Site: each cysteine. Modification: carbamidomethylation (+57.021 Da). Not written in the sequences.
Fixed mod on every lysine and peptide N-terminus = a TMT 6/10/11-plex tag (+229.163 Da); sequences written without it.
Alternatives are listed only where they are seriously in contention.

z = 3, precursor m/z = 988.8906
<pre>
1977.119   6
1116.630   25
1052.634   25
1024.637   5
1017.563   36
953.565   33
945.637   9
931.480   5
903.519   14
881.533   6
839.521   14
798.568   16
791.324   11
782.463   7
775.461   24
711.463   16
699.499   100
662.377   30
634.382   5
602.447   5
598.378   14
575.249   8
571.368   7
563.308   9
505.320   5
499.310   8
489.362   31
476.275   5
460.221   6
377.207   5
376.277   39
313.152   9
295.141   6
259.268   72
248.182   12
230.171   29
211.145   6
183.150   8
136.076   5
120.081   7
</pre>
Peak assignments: 699.499: y4; 376.277: y1; 1017.563: b7; 953.565: b7-CH4SO; 489.362: y2; 662.377: b4; 230.171: cleaved tag; 1052.634: b8-CH4SO; 1116.630: b8; 775.461: b5; 711.463: b5-CH4SO; 798.568: y5; 598.378: b4-CH4SO; 839.521: b6-CH4SO; 903.519: b6; 945.637: y6; 563.308: b3; 313.152: internal PTN; 499.310: b3-CH4SO; 183.150: internal PI-CO; 575.249: internal PTNFD; 120.081: immonium F; 211.145: internal PI; 295.141: internal PTN-H2O; 460.221: internal PTNF; 476.275: b2; 634.382: a4; 602.447: y3; 377.207: b1
Call: M[Oxidation]VSVIQNVPTNFDTDLFVPIIK (confident, 99%)
Molecular formula: C131[13C]8H224N28[15N]2O38S
Error: +1.8 ppm
Matched intensity: 79%
Backbone bonds with an ion: 14 of 21
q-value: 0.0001
Protein: Alanine--tRNA ligase (alaS, O34526)
Residues: 234-255
Protein's organism: Bacillus subtilis
Observed mass: 2963.650 Da
Stretches of unproven order: P9-L16

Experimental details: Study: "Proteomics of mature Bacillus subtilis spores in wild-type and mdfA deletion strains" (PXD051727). Derived from Bacillus subtilis PY79. Conditions of this sample: strain: PY79; material: mature spores; extract: high pH reversed-phase peptide fraction; fraction: 6. The proteins had been digested by trypsin. The instrument in this experiment was Orbitrap Fusion.